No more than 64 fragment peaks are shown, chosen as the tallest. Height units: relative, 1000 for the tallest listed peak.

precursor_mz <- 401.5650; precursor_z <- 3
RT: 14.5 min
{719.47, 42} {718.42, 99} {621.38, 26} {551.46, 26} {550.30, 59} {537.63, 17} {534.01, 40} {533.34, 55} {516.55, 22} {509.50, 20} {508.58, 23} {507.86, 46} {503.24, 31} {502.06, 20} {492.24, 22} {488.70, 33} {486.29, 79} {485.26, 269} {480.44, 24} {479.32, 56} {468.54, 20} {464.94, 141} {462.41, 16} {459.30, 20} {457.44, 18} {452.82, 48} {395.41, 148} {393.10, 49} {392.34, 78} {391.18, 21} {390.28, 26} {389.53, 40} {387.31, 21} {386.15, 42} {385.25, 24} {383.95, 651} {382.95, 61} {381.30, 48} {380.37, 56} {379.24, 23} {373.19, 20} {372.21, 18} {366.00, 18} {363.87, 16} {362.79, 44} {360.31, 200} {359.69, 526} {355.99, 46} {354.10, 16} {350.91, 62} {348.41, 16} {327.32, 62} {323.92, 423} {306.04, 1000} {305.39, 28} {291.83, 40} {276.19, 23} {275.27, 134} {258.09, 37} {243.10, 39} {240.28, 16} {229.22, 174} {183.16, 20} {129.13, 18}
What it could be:
- HHPLPAAGFKK [0.99]
Monoisotopic mass: 1201.6720 Da
Precursor error: +1.0 ppm
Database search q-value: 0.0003
Precursor neutral mass: 1201.673 Da
Annotation:
275.27 → y2+
479.32 → y4+
550.30 → y5+
621.38 → y6+
718.42 → y7+
359.69 → y7++
372.21 → b3+
485.26 → b4+
327.32 → b6++
362.79 → b7++
464.94 → y9++ or b9++
480.44 → y4+ iso1
486.29 → b4+ iso1
551.46 → y5+ iso1
719.47 → y7+ iso1

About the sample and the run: Conditions of this sample: run type: standard; material: synthetic tryptic peptide pool. The instrument in this experiment was Orbitrap Fusion ETD; ions were fragmented by CID. Fragments were measured at unit resolution, so match them within 0.5 m/z. The sample consists of synthetic peptides.